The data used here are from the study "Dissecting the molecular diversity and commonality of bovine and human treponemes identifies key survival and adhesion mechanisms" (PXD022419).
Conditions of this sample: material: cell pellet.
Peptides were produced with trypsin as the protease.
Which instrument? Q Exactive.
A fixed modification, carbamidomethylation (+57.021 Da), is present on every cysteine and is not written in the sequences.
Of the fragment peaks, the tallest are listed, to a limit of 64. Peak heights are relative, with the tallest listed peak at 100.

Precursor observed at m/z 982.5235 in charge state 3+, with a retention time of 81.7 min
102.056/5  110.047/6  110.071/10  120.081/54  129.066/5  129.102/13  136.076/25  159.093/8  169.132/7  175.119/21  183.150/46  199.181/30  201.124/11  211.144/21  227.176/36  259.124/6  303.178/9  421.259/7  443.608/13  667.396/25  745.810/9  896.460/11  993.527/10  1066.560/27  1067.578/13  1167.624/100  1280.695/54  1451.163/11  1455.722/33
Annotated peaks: 175.119 -> y1; 421.259 -> y3; 667.396 -> y5; 896.460 -> y7; 1066.560 -> y9; 1167.624 -> y10; 1280.695 -> y11; 227.176 -> b2; 993.527 -> b10; 1455.722 -> b14; 199.181 -> a2; 183.150 -> int(PI-CO); 201.124 -> int(IS); 211.144 -> int(PI); 102.056 -> imm. E; 110.071 -> imm. H; 120.081 -> imm. F
Leading candidate: ILVGGISHESNSFNPIITGINDFVVFR
Conf.: very likely
Runners-up: none found
Monoisotopic mass: 2944.5447 Da; Error: +1.3 ppm; Matched intensity: 80%; Precursor neutral mass: 2944.549 Da